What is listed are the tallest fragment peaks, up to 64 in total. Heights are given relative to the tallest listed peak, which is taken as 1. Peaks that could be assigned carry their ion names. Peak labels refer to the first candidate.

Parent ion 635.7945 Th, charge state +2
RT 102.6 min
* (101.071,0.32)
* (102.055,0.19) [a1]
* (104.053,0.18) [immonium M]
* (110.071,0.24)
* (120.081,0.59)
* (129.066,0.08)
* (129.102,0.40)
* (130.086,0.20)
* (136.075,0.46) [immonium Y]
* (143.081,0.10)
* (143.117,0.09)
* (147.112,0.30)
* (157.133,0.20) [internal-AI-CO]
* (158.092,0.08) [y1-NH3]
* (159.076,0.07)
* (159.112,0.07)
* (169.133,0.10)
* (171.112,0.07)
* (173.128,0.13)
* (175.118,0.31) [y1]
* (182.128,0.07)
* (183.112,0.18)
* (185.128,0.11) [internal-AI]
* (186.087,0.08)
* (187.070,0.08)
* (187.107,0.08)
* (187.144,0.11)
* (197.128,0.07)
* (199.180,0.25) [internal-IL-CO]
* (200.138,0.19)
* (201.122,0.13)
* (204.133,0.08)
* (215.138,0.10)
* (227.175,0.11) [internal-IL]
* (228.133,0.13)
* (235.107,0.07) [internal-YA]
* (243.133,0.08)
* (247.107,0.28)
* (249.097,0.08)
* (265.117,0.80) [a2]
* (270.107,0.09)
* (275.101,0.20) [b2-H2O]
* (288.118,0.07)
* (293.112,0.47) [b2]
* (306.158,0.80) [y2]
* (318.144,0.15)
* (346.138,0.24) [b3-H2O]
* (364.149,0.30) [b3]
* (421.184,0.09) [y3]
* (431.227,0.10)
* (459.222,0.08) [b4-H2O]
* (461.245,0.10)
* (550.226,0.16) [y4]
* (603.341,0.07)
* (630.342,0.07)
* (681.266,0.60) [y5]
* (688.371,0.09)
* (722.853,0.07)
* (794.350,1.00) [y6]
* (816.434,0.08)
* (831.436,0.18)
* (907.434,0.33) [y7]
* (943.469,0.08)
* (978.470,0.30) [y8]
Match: EYAILMEDMR (high)
PTMs: none | Calculated monoisotopic mass: 1269.5733 Da | Precursor mass error: +0.9 ppm | Bonds covered: 8 of 9 | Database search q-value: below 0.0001 | Observed mass: 1269.574 Da | Order not fixed by the main ion series: E1-Y2

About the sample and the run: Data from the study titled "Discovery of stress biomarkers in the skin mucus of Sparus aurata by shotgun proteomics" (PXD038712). Sample organism: Sparus aurata. Proteolysis: trypsin. The measurements were made on Q Exactive.